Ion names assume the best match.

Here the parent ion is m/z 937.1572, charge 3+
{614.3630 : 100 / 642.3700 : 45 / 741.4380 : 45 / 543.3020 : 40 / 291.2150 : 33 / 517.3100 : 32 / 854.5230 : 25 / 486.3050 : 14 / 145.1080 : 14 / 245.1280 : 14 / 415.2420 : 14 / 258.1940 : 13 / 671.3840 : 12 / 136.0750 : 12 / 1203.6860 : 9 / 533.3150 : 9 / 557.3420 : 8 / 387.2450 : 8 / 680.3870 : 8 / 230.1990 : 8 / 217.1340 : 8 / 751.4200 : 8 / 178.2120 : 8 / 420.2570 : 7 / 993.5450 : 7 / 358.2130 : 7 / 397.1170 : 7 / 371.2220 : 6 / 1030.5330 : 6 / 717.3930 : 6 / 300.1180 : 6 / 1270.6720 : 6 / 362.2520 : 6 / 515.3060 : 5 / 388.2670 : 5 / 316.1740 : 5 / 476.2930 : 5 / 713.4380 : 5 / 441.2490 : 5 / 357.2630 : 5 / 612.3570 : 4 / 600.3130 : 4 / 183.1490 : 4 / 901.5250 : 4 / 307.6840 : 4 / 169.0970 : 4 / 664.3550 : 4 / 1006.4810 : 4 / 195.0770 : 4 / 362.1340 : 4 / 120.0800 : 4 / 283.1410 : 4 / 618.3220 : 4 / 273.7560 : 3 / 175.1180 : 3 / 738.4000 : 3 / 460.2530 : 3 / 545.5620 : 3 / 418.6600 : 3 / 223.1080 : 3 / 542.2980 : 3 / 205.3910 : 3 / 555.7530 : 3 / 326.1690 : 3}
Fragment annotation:
291.2150 y1
420.2570 y2
517.3100 y3
614.3630 y4
307.6840 y4²⁺
316.1740 b2
415.2420 b3
543.3020 b4
642.3700 b5
741.4380 b6
854.5230 b7
387.2450 a3
515.3060 a4
713.4380 a6
217.1340 internal-PF-CO
245.1280 internal-PF
358.2130 internal-IPF
441.2490 internal-NVQV
120.0800 imm F
136.0750 imm Y
145.1080 tag ion
Leading candidate: [iTRAQ4plex]-GNVQVVIPFLTESYSSSQDPPEK[iTRAQ4plex] (90%)
Formula: C120[13C]6H197N29[15N]2O41
Theoretical neutral mass: 2808.4425 Da
Error: +2.6 ppm
Share of listed intensity explained: 64%
Bonds covered: 10 of 22
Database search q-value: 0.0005
Source protein: Ubiquitin-like modifier-activating enzyme 1 (Uba1, Q02053)
Position in protein: 605-627
Taxon: Mus musculus
Neutral mass: 2808.450 Da

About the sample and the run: The material is from Mus musculus. Sample conditions: material: sperm; itraq mix: Cmtm4 knockout and wild type. Proteins were cut into peptides with trypsin. The mass spectrometer used for acquisition was Q Exactive.